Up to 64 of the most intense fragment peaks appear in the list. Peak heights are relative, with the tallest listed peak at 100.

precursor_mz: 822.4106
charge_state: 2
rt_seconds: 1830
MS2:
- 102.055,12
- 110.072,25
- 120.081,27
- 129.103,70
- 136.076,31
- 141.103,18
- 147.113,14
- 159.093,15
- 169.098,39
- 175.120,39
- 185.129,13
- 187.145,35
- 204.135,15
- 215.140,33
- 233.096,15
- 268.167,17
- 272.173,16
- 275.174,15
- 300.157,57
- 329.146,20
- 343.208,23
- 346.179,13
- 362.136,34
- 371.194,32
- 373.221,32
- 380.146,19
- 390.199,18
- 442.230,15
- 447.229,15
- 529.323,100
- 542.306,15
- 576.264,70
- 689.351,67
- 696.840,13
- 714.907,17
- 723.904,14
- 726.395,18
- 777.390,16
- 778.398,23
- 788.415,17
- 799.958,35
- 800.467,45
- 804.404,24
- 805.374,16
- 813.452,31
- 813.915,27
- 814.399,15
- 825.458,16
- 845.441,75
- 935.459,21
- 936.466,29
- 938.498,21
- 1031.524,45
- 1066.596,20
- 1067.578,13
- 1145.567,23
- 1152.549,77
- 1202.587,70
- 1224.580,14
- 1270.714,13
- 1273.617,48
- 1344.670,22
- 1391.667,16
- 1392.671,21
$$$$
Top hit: ADIAAGNWGVIGEDAGK (confidence 99%)
Molecular formula: C71H110N20O25
Calculated mass: 1642.7951 Da
Bond coverage: 13 of 16
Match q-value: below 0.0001
Source protein: F420-dependent formate dehydrogenase 1 subunit beta (fdhB1, Q6LXQ2)
Neutral mass: 1642.807 Da
Residues the ladder does not order: A1-I3, G12-E13
Peak annotations: y9 (845.441) | y12 (1202.587) | y1-H2O (129.103) | y6 (576.264) | y7 (689.351) | b3 (300.157) | y13 (1273.617) | y10 (1031.524) | b4 (371.194) | y11 (1145.567) | y14 (1344.670) | y4 (390.199) | y8 (788.415) | imm(W) (159.093) | y2 (204.135) | y3 (275.174) | b5 (442.230) | y1 (147.113) | imm(E) (102.055)
Another precursor seems to contribute: TIMTLQLVVDRPTR/2 at m/z 821.98, with y1 (175.120) | b2 (215.140) | b3 (346.179) | y3 (373.221) | b4 (447.229) | y4 (529.323)

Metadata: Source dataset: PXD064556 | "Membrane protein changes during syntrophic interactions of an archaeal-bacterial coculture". Species in the dataset: Nitratidesulfovibrio vulgaris str. Hildenborough and Methanococcus maripaludis S2. Recorded for this sample: material: whole cells; medium: CCMA medium, anaerobic, 37 °C; time: stationary phase. Protein cleavage by trypsin. The instrument was Orbitrap Exploris 480, and the fragmentation method was HCD.